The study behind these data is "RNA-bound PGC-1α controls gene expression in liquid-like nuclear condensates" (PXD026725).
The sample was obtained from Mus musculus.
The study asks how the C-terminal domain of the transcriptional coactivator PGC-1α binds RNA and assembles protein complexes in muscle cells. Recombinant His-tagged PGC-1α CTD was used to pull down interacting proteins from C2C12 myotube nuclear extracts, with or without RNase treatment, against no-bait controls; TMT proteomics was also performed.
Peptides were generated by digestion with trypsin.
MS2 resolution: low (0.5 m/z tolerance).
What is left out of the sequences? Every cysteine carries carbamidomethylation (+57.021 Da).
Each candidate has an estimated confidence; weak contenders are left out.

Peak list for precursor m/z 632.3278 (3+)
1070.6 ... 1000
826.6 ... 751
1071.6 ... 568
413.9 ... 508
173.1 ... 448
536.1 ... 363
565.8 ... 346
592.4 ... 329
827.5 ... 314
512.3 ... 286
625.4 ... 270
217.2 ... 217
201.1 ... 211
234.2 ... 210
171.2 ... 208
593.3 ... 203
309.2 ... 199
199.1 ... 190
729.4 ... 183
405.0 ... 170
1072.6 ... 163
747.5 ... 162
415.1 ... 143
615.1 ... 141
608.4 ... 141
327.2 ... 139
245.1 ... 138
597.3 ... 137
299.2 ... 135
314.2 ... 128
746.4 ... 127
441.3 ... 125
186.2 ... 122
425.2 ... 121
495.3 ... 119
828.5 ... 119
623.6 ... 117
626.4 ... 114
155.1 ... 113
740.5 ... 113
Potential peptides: {"AEPTQNALPFPHSSAISK": "90%"}
Modifications: none | Formula: C84H131N23O27 | Calculated mass: 1893.9585 Da | Bond coverage: 5 of 17 | Species: Mus musculus | Observed mass: 1893.962 Da | Stretches of unproven order: A1-E2, P3-L8, P9-F10, H12-I16, S17-K18
Fragment assignments:
ion	m/z
a2	173.1
b2	201.1
y2-NH3	217.2
y2	234.2
y8++	413.9
y10++	536.1
y16+++	565.8
y6 or y11++	592.4
y7	729.4
y8	826.6
y8 isotope	827.5
y10	1070.6
y10 isotope	1071.6